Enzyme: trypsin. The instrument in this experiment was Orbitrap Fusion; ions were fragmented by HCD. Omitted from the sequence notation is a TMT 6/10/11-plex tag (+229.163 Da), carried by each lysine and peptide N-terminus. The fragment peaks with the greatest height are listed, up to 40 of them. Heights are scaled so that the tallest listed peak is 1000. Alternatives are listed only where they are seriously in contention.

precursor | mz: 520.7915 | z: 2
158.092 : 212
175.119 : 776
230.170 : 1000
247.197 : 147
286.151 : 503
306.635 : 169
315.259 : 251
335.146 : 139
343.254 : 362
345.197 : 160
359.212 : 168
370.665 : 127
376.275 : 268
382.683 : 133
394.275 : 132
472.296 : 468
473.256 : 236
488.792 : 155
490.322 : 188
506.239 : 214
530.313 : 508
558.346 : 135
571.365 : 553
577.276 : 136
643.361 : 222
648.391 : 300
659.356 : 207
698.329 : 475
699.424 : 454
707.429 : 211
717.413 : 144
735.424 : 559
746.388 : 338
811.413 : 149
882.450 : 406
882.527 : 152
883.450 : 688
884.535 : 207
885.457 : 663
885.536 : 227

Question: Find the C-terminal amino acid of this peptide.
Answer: Arginine, i.e. R.

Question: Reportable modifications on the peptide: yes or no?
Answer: No modifications to list.

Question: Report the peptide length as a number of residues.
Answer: 7 residues in total.

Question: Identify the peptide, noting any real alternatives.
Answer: IFTGSMR (99%)

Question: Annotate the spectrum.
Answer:
* 175.119 = y1
* 698.329 = y6
* 343.254 = b1
* 490.322 = b2
* 648.391 = b4
* 735.424 = b5
* 158.092 = y1-17
* 717.413 = b5-18
* 315.259 = a1
* 707.429 = a5
* 230.170 = tag ion

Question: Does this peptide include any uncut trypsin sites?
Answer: Zero missed sites.

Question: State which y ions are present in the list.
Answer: y1 and y6.

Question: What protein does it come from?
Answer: LD29171p (Sec71, Q9VJW1), residues 989 to 995.

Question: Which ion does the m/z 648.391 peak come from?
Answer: At m/z 648.391 the ion is b4, which denotes the first 4 residues (IFTG), charge 1+.